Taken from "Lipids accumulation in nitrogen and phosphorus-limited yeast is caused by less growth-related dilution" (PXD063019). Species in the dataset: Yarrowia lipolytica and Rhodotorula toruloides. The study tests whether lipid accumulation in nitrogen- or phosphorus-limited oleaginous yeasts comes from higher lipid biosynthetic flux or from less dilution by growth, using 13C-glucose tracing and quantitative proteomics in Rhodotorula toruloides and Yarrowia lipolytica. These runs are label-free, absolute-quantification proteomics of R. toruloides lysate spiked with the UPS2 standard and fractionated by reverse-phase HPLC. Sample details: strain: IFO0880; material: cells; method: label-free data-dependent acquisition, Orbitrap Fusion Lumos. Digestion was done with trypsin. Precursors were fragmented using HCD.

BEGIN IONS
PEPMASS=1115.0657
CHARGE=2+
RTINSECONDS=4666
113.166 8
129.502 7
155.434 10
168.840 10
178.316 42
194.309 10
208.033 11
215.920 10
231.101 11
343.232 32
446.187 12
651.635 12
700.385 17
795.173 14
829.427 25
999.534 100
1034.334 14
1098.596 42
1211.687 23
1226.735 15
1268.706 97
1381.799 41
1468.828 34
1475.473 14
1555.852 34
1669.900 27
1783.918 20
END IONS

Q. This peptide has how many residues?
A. Number of residues: 22.

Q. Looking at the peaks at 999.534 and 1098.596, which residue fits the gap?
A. The spacing comes out at 99.062. That corresponds to valine (V), residue mass 99.068.

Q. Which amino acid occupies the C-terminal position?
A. Lysine, written K.

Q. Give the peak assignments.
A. {"y3 +PVK": 343.232, "y6 +LDE": 700.385, "y7 +E": 829.427, "y9 +GL": 999.534, "y10 +V": 1098.596, "y11 +L": 1211.687, "y12 +G": 1268.706, "y13 +L": 1381.799, "y14 +S": 1468.828, "y15 +S": 1555.852, "y16 +N": 1669.900, "y17 +N": 1783.918, "b5": 446.187}

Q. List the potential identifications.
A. SSEAANNSSLGLVGLELDEPVK 0.99

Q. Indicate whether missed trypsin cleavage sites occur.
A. Zero missed sites.